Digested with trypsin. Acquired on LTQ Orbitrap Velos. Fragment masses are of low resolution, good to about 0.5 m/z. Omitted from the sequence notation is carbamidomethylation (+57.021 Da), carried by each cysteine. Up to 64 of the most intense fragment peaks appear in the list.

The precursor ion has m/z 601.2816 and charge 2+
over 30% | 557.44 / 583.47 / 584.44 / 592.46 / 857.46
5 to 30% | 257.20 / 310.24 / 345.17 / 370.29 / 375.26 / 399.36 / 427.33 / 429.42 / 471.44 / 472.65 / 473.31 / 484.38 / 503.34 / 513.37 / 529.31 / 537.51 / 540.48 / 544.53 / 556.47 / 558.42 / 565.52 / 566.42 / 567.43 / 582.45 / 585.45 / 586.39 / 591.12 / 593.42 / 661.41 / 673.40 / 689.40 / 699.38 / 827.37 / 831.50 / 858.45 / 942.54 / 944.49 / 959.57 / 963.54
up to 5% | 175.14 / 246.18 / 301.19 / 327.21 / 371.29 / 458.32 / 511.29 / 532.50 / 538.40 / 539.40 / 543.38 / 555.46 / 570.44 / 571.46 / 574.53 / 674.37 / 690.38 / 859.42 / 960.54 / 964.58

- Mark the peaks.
  592.46: p-H2O++, 857.46: y7, 858.45: y7 iso1, 503.34: y4, 429.42: y7++, 689.40: y5, 944.49: y8, 472.65: y8++, 345.17: b4, 699.38: b7, 513.37: b6, 375.26: y3, 827.37: b8, 175.14: y1, 246.18: y2, 327.21: b4-H2O, 690.38: y5 iso1

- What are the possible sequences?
  AGESPAWQEAR, probability 0.99

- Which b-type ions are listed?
  b4, b6, b7 and b8.

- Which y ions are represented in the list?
  y1, y2, y3, y4, y5, y7 and y8.